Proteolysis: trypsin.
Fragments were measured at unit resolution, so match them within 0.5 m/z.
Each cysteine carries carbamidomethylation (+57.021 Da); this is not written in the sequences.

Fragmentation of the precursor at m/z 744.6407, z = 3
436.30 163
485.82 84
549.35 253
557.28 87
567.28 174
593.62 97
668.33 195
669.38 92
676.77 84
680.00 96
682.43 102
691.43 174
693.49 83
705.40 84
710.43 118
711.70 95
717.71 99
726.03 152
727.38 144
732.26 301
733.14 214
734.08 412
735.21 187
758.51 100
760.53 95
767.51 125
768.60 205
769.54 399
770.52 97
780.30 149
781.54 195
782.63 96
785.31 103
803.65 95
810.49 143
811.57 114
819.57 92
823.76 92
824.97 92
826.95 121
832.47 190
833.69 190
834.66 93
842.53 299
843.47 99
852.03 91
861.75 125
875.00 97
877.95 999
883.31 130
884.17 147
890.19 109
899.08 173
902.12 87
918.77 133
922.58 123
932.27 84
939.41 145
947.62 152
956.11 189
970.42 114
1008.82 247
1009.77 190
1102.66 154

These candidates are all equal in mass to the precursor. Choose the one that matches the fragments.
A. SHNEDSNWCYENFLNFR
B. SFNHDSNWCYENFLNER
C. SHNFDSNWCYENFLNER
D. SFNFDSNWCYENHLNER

(A)

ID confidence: confident
Fragment annotation:
y3 436.30
b8++ 485.82
y4 549.35
y6 810.49
b13++ 842.53
b14++ 899.08
y7 939.41
b15++ 956.11
b8 970.42
y8 1102.66